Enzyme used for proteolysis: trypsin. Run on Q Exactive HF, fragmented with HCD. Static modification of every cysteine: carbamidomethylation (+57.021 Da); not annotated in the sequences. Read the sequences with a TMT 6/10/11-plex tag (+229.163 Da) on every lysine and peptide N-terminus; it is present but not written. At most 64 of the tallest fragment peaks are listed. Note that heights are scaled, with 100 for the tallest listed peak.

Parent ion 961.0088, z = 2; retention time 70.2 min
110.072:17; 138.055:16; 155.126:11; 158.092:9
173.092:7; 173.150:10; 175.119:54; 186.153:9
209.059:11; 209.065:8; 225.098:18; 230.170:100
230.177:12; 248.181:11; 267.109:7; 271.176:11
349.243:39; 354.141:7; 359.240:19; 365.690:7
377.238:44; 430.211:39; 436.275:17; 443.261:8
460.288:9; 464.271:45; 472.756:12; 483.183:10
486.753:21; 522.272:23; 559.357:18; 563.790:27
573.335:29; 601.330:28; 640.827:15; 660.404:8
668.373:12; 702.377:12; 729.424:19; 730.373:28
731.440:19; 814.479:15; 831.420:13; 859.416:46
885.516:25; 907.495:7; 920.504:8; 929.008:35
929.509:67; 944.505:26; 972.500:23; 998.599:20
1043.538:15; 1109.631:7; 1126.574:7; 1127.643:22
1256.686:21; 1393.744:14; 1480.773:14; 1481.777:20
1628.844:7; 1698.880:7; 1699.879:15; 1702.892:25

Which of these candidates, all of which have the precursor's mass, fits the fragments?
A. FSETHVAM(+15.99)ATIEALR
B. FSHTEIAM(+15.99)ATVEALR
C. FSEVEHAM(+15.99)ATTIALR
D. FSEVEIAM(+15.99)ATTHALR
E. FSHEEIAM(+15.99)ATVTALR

E, namely FSHEEIAM(+15.99)ATVTALR. Count of matched b and y ions: 6 for A, 8 for B, 4 for C, 4 for D and 14 for E.

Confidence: 99%
Fragment ions: 110.072 (H immonium), 158.092 (y1-NH3+), 175.119 (y1+), 230.170 (cleaved tag), 271.176 (y2-NH3+), 349.243 (a1+), 354.141 (internal SHE), 359.240 (y3+), 377.238 (b1+), 436.275 (a2+), 443.261 (y4-NH3+), 460.288 (y4+), 464.271 (b2+), 483.183 (internal SHEE), 522.272 (b7++), 559.357 (y5+), 573.335 (a3+), 601.330 (b3+), 660.404 (y6+), 702.377 (a4+), 730.373 (b4+), 731.440 (y7+), 814.479 (y8-CH4SO+), 831.420 (a5+), 859.416 (b5+), 885.516 (y9-CH4SO+), 929.008 (precursor-CH4SO++), 929.509 (precursor-CH4SO++ iso1), 944.505 (a6+), 972.500 (b6+), 998.599 (y10-CH4SO+), 1043.538 (b7+), 1126.574 (b8-CH4SO+), 1127.643 (y11-CH4SO+), 1256.686 (y12-CH4SO+), 1393.744 (y13-CH4SO+), 1480.773 (y14-CH4SO+), 1481.777 (y14-CH4SO+ iso1)